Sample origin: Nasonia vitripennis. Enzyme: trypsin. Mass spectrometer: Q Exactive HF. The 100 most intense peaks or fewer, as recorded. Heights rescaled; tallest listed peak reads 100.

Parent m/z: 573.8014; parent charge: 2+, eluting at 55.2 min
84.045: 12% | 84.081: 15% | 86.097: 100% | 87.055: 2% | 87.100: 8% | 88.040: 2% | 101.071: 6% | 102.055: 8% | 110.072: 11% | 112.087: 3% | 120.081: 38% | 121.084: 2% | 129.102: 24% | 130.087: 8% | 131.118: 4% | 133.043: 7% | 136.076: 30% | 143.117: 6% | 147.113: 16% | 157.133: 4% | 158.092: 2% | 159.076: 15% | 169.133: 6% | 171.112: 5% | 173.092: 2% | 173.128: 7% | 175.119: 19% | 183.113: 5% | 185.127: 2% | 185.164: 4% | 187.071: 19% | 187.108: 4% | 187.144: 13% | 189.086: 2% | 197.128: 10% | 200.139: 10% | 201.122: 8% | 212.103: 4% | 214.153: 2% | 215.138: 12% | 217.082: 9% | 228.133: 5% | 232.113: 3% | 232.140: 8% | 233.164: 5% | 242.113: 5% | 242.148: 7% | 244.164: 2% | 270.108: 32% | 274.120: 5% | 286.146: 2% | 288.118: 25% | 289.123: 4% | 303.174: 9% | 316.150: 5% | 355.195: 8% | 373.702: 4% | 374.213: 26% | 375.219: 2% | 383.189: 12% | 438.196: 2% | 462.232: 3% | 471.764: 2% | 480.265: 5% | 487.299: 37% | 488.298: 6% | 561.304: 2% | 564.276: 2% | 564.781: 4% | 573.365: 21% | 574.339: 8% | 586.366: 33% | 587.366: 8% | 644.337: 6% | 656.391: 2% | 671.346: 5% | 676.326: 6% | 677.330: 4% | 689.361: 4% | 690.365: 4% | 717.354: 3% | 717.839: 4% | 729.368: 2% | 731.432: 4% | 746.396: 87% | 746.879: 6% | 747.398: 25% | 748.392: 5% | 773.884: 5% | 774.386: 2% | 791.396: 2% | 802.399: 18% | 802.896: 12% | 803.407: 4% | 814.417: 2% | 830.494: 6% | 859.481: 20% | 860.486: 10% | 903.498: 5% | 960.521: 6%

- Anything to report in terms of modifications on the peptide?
  Yes, the peptide has carbamidomethylation on C5.

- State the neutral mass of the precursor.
  Computed: 1145.588 Da. Method: (m/z − 1.00728) × 2.

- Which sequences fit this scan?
  DATLC(+57.02)VIAAGR
Probability correct: 99%
Lower-ranked matches: n/a

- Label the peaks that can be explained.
  86.097 (immonium L/I); 746.396 (y7); 487.299 (y5); 586.366 (y6); 270.108 (b3-H2O); 374.213 (y4); 288.118 (b3); 747.398 (y7 M+1); 859.481 (y8); 175.119 (y1); 187.071 (b2); 159.076 (a2); 187.144 (int. TL-CO); 383.189 (b4-H2O); 215.138 (int. TL); 860.486 (y8 M+1); 197.128 (int. TL-H2O); 303.174 (y3); 587.366 (y6 M+1); 232.140 (y2); 87.100 (immonium L/I M+1); 133.043 (immonium C(cam)); 960.521 (y9); 488.298 (y5 M+1); 274.120 (int. LC(+57.02)); 157.133 (int. IA-CO); 373.702 (y7²⁺); 289.123 (b3 M+1); 112.087 (immonium R-NH3); 173.092 (int. AT); 471.764 (y9-H2O²⁺); 185.127 (int. IA); 88.040 (a1); 729.368 (y7-NH3); 158.092 (y1-NH3); 375.219 (y4 M+1)

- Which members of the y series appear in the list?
  y1, y2, y3, y4, y5, y6, y7, y8 and y9.

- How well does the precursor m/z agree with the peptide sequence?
  Referenced to the computed m/z of 573.8004, the error is +1.7 ppm.